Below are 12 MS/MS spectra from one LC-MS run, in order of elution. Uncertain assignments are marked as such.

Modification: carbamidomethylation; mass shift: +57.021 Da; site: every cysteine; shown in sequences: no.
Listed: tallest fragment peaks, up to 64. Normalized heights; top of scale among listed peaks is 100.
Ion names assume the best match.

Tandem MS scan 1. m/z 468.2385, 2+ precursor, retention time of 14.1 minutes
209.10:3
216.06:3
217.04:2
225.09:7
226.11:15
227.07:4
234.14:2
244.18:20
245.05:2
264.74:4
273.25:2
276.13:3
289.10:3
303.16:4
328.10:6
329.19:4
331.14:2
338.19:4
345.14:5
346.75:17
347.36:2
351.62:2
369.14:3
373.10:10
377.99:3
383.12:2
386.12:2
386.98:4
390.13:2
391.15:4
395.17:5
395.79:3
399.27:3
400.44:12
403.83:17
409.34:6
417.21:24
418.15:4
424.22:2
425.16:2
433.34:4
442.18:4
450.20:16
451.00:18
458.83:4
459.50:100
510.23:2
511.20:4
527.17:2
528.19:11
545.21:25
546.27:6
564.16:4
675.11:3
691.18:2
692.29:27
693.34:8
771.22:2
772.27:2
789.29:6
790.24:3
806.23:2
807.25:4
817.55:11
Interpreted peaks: a2 at 216.06, b2-H2O at 226.11, b2 at 244.18, y2 at 303.16, y5 2+ at 346.75, b3-H2O at 373.10, b3 at 391.15, y3-H2O at 399.27, y6 2+ at 403.83, y3 at 417.21, y3 iso1 at 418.15, precursor-H2O 2+ at 459.50, y4-NH3 at 528.19, y4 at 545.21, y4 iso1 at 546.27, y5 at 692.29, y5 iso1 at 693.34, b6-H2O at 771.22, b6-NH3 at 772.27, b6 at 789.29, b6 iso1 at 790.24
Possible identities: {"ENFQNRK": "very likely, 95%"}
Modifications: none
Calculated mass: 934.4621 Da
Protein match: Peptidase T (pepT, P55179)
Protein positions: 288-294

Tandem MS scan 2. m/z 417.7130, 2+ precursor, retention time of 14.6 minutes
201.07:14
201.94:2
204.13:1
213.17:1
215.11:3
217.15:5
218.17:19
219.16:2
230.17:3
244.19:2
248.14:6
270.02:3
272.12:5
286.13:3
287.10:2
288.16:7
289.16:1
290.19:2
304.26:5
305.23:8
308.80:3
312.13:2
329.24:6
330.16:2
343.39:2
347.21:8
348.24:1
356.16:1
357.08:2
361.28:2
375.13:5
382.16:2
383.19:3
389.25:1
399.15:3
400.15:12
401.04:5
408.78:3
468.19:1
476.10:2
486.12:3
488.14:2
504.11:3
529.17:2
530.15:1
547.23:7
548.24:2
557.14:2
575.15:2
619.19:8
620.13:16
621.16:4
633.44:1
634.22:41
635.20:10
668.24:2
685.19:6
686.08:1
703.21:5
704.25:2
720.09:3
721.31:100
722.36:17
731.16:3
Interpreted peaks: none
Possible identities: unknown

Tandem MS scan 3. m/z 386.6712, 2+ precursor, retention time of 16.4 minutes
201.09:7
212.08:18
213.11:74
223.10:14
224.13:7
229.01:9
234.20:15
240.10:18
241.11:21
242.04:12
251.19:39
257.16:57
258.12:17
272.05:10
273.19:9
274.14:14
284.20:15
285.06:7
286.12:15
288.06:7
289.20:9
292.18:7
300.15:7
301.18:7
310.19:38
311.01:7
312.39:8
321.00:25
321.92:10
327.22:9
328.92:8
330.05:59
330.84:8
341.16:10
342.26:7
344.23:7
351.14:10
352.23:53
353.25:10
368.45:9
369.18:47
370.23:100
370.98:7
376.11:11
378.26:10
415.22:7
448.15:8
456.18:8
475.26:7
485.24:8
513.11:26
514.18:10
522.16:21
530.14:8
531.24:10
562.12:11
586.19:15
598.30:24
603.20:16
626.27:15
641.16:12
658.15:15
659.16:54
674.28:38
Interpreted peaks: none
Possible identities: no peptide assigned

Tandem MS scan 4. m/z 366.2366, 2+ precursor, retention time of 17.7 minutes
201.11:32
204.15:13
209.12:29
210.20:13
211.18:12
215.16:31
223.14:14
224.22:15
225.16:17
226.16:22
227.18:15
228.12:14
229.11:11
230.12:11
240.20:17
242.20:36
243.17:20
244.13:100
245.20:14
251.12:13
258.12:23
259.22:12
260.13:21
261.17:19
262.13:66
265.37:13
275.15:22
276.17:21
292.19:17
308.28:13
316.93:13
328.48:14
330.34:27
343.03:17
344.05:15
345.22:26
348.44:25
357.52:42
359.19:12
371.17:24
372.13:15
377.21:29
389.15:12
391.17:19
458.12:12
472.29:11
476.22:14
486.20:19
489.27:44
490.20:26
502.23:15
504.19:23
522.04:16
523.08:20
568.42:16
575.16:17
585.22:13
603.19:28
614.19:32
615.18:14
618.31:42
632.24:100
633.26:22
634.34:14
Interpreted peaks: none
Possible identities: no confident match

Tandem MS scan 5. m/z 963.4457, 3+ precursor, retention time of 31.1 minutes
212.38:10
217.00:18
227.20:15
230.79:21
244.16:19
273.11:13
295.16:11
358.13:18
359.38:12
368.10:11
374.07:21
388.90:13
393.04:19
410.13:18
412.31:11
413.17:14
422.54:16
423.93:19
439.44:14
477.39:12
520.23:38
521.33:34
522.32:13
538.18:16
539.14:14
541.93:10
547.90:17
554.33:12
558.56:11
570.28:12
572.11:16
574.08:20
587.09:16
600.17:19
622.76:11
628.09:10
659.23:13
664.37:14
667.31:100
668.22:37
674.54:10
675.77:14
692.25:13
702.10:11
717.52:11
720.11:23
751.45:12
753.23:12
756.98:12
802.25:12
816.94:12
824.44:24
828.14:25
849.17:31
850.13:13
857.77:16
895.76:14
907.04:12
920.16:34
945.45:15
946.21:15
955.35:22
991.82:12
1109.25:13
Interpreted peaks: none
Possible identities: unidentified

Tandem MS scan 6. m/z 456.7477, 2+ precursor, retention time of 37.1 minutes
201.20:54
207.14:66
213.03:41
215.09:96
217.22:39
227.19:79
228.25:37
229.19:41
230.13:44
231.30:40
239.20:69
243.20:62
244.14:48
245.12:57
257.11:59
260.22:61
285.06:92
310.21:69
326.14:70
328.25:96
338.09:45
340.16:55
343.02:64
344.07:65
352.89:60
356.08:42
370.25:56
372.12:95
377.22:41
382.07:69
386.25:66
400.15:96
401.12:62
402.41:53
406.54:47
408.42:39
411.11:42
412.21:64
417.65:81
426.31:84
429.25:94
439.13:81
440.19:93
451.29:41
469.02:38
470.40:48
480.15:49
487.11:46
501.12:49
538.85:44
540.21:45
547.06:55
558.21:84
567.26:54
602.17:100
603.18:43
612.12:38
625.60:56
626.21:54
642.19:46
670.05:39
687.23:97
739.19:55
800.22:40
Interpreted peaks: none
Possible identities: none found

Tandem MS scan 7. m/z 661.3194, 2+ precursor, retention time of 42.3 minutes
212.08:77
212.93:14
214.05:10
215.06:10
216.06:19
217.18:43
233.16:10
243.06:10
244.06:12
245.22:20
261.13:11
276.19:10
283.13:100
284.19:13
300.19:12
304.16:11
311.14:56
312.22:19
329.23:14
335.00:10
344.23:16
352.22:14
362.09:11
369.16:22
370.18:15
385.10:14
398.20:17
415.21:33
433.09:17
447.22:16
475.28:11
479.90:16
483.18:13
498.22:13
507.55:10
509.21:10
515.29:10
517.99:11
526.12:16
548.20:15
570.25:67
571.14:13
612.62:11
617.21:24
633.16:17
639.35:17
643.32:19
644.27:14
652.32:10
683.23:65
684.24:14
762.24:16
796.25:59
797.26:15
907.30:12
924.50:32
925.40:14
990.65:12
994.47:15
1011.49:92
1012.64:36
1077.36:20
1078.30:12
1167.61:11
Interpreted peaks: a2 at 217.18, b2 at 245.22, y2 at 276.19, a3 at 304.16, b4 at 447.22, y5 at 633.16, precursor-H2O 2+ at 652.32, y6 at 762.24, y9 at 1077.36, y9 iso1 at 1078.30
Possible identities: {"MLSDIEDELTR": "likely, 80%"}

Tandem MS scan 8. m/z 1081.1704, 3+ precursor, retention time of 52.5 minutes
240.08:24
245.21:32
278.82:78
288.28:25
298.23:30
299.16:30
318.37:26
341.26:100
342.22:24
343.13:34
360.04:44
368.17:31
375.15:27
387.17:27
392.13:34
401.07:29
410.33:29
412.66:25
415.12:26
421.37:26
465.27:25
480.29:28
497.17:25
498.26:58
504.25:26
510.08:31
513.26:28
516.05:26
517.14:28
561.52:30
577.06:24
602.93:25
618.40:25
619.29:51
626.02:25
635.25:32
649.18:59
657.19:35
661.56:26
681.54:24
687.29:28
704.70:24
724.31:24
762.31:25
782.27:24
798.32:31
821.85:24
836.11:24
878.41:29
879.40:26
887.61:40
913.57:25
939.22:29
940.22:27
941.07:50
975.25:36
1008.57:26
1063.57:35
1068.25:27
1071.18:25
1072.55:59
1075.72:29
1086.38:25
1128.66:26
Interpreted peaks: none
Possible identities: unassigned

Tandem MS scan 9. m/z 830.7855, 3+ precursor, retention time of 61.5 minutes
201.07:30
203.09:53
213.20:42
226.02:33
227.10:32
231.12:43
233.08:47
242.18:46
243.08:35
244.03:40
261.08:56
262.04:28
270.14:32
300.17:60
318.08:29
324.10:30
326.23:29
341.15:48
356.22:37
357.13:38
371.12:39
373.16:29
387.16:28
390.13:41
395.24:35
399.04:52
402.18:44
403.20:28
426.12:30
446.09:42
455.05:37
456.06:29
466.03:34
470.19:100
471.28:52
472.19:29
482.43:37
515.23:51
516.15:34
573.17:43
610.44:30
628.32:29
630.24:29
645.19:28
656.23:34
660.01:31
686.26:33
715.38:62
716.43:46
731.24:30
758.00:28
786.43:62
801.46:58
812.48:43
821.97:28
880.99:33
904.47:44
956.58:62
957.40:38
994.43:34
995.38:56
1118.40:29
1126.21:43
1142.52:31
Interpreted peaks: none
Possible identities: unidentified

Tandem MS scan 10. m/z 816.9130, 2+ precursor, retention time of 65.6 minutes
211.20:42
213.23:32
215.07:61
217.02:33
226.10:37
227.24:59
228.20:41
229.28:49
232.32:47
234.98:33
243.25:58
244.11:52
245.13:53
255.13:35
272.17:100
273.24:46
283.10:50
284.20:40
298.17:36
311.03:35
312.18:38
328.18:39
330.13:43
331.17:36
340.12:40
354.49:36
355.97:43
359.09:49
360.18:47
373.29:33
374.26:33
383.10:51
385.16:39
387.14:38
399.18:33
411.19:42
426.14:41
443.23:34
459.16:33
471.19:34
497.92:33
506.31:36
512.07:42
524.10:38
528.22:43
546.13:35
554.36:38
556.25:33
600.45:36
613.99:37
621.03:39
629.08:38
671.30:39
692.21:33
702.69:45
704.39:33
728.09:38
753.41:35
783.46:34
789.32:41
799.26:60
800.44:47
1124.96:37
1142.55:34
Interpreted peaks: none
Possible identities: not identified

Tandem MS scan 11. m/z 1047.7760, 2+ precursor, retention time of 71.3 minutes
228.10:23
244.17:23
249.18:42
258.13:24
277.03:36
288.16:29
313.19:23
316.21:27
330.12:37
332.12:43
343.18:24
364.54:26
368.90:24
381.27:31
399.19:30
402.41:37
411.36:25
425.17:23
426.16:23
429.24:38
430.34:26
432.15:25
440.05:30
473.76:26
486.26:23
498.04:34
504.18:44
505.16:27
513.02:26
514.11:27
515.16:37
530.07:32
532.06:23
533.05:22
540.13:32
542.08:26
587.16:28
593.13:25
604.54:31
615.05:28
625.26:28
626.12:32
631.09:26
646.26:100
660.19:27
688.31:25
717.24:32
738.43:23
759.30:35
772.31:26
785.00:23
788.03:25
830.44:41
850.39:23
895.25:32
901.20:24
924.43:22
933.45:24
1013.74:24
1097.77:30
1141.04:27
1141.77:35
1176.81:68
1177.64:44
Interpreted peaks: none
Possible identities: no peptide assigned

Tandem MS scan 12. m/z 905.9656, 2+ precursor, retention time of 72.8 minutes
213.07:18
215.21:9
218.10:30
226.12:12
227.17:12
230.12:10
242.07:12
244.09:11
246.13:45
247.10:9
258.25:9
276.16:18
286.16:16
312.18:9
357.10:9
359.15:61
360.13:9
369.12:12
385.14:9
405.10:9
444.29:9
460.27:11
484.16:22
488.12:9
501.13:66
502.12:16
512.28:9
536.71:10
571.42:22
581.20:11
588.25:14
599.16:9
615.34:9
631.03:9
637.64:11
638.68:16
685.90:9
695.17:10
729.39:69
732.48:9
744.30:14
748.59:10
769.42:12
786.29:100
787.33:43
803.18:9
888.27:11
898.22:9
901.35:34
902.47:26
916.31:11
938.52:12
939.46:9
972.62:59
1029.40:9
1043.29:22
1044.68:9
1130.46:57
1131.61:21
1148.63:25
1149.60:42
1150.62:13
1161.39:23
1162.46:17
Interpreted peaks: none
Possible identities: no confident match

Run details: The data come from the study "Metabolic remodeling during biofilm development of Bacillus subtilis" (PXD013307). Biological source: Bacillus subtilis subsp. subtilis NCIB 3610 = ATCC 6051 = DSM 10. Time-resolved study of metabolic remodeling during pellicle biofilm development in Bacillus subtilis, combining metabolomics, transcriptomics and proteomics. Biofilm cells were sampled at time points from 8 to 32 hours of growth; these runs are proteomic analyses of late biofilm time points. Cell pellets lysed in 6 M guanidine HCl with heating, methanol precipitation, reduction/alkylation (TCEP/CAA) in urea, overnight trypsin digestion, Strata-X desalting; peptides analysed by nanoLC-MS/MS on Orbitrap instruments. Experimental condition: strain: NCIB 3610; material: pellicle biofilm cells; time: 32 h. Digestion enzyme: trypsin. Fragment ions were generated by HCD. Fragment m/z values are accurate only to about 0.5.